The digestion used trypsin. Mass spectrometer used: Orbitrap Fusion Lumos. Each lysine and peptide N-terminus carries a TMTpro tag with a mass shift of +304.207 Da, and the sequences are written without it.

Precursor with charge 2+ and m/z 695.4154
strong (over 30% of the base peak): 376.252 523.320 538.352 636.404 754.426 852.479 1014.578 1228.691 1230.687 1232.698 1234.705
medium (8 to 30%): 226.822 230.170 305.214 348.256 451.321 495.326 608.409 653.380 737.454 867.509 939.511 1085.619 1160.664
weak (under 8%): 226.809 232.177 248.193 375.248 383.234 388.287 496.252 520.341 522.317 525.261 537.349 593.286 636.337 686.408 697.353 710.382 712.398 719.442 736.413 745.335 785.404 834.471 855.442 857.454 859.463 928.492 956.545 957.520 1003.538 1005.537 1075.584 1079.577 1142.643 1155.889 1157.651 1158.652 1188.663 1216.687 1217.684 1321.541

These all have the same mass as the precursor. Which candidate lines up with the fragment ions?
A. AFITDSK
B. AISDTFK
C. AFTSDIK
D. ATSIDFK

AFITDSK, option A.

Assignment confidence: near certain
Ion assignments: {"tag ion": 305.214, "a1": 348.256, "b1": 376.252, "y1": 451.321, "a2": 495.326, "y2-18": 520.341, "b2": 523.320, "y2": 538.352, "a3": 608.409, "b3": 636.404, "y3": 653.380, "precursor-18^2+": 686.408, "b4-18": 719.442, "y4-18": 736.413, "b4": 737.454, "y4": 754.426, "b5-18": 834.471, "b5": 852.479, "y5": 867.509, "b6": 939.511, "y6": 1014.578}